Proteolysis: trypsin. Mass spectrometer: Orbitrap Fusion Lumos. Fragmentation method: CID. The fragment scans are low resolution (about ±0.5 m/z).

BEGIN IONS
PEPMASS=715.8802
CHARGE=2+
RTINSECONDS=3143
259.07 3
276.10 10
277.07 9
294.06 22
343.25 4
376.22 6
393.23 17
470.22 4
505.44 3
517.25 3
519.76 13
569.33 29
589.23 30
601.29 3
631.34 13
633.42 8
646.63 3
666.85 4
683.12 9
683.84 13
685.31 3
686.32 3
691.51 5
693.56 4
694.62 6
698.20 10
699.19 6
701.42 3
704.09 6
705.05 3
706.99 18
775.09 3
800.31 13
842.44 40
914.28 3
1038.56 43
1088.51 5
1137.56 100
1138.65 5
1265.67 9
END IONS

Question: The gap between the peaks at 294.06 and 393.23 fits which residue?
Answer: Subtraction gives 99.17, which matches the residue mass of valine (V) (99.07).

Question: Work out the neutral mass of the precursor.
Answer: 1429.746 Da, which is the difference m/z − 1.00728 multiplied by 2.

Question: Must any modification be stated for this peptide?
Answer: Yes, report a TMT 6/10/11-plex tag on the N-terminus and oxidation on M11.

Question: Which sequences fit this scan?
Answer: [+229.1629]-ISSNPNPVVQM[+15.9949] (prob. 0.99)

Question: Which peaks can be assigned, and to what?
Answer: 294.06 (y2), 393.23 (y3), 589.23 (y5), 800.31 (y7), 914.28 (y8), 1088.51 (y10), 343.25 (b1), 517.25 (b3), 631.34 (b4), 842.44 (b6), 1038.56 (b8), 1137.56 (b9), 1265.67 (b10), 276.10 (y2-H2O), 376.22 (y3-NH3), 685.31 (y6-H2O), 706.99 (prec-H2O(2+)), 1138.65 (b9 isotope)

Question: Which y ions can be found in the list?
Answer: y2, y3, y5, y7, y8 and y10.